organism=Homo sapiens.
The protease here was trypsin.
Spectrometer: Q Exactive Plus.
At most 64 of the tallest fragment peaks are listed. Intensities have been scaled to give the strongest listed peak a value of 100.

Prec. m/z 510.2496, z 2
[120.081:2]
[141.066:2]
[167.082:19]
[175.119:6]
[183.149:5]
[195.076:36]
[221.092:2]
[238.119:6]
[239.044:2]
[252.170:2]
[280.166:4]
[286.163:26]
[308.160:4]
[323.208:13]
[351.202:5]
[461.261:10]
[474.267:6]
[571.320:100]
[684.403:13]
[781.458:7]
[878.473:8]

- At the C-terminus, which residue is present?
  Residue: arginine (R).

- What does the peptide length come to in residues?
  It contains 9 residues.

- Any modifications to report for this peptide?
  Yes, the peptide carries phosphorylation on S2.

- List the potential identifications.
  AS[Phospho]PLPGLER
Certainty: near certain, 99%

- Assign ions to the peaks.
  175.119 -> y1, 474.267 -> y4, 571.320 -> y5, 286.163 -> y5^2, 684.403 -> y6, 781.458 -> y7, 239.044 -> b2, 141.066 -> b2-98, 238.119 -> b3-98, 351.202 -> b4-98, 461.261 -> precursor-98^2

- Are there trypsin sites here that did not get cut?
  No site was missed.